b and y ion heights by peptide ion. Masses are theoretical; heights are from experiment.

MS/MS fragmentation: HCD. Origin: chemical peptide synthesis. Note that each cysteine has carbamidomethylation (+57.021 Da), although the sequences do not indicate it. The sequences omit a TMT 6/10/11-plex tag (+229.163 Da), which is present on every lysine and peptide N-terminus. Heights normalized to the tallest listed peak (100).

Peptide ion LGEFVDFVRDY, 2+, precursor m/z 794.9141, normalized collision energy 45
182.081 <9> = y1,
297.108 <8> = y2,
343.254 <45> = b1,
400.276 <30> = b2,
453.209 <16> = y3,
529.318 <100> = b3,
552.278 <8> = y4,
676.387 <59> = b4,
699.346 <52> = y5,
775.455 <11> = b5,
814.373 <3> = y6,
890.482 <70> = b6,
913.441 <2> = y7,
1037.551 <4> = b7,
1060.510 <3> = y8,
1246.574 <2> = y10

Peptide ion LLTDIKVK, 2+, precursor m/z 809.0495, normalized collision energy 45
343.254 <83> = b1,
376.276 <54> = y1,
456.338 <37> = b2,
473.347 <9> = y4^2,
475.344 <27> = y2,
530.860 <1> = y5^2,
557.386 <13> = b3,
571.881 <3> = b6^2,
621.415 <2> = b7^2,
672.413 <100> = b4,
785.497 <16> = b5,
832.602 <22> = y3,
945.686 <23> = y4,
1060.713 <6> = y5,
1142.755 <12> = b6,
1161.761 <9> = y6,
1241.823 <3> = b7,
1274.845 <7> = y7

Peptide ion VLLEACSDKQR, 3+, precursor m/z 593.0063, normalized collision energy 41
175.119 <69> = y1,
303.178 <11> = y2,
329.239 <91> = b1,
330.721 <93> = y3^2,
388.235 <7> = y4^2,
431.751 <8> = y5^2,
442.323 <100> = b2,
511.766 <5> = y6^2,
547.285 <36> = y7^2,
555.407 <73> = b3,
611.806 <12> = y8^2,
660.435 <25> = y3,
668.348 <26> = y9^2,
684.449 <88> = b4,
724.890 <45> = y10^2,
737.921 <9> = b9^2,
755.486 <35> = b5,
801.950 <19> = b10^2,
862.494 <12> = y5,
915.517 <7> = b6,
1002.549 <4> = b7,
1022.525 <15> = y6,
1093.562 <27> = y7,
1117.576 <22> = b8,
1222.605 <26> = y8,
1335.689 <16> = y9,
1448.773 <13> = y10

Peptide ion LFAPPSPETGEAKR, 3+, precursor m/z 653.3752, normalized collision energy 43
175.119 <22> = y1,
302.211 <7> = y3^2,
343.254 <61> = b1,
395.243 <1> = y5^2,
445.766 <17> = y6^2,
490.323 <75> = b2,
532.377 <2> = y2,
558.814 <25> = y8^2,
561.360 <100> = b3,
602.330 <8> = y9^2,
603.414 <8> = y3,
650.857 <27> = y10^2,
658.413 <4> = b4,
699.383 <33> = y11^2,
734.901 <2> = y12^2,
789.478 <5> = y5,
842.497 <5> = b6,
890.526 <9> = y6,
1019.568 <3> = y7,
1116.621 <11> = y8,
1203.653 <6> = y9,
1300.706 <12> = y10,
1397.759 <5> = y11